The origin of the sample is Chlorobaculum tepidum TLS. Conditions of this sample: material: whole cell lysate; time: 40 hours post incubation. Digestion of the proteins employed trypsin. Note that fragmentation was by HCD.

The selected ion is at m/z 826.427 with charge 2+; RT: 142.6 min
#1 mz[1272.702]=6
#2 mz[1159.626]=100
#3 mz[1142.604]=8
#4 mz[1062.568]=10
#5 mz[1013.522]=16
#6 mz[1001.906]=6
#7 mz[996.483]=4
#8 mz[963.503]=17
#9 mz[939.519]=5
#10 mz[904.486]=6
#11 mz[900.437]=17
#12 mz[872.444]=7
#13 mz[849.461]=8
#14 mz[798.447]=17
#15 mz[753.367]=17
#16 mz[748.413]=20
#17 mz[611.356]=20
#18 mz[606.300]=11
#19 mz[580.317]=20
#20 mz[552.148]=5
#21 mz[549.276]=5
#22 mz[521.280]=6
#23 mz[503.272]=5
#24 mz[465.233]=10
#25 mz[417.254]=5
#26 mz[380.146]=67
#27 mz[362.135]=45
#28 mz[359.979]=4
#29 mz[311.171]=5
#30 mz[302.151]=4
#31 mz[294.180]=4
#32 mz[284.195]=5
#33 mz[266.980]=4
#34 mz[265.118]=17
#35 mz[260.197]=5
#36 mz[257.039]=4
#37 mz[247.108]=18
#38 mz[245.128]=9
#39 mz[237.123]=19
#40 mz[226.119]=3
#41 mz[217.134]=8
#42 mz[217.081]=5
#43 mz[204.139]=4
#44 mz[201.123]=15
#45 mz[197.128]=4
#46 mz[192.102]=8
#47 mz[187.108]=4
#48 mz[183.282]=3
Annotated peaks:
197.128: internal-PV
217.081: internal-TD
237.123: a2
247.108: b2-H2O
260.197: y2
265.118: b2
311.171: internal-PVN
362.135: b3-H2O
380.146: b3
549.276: internal-PVNTH
580.317: y10^2+
606.300: internal-PVNTHG
611.356: y5
748.413: y6
753.367: b13^2+
849.461: y7
963.503: y8
1062.568: y9
1142.604: y10-NH3
1159.626: y10
1272.702: y11
Peptide call: YTDIPVNTHGFFLK
P(correct): 0.99
Mods: none | Theoretical neutral mass: 1650.8406 Da | Cleavages seen: 10 of 13 | Protein: Uncharacterized protein (CT1773, Q8KBL3) | Location: 14-27 | Taxon: Chlorobaculum tepidum | Residues the ladder does not order: Y1-T2, G10-F12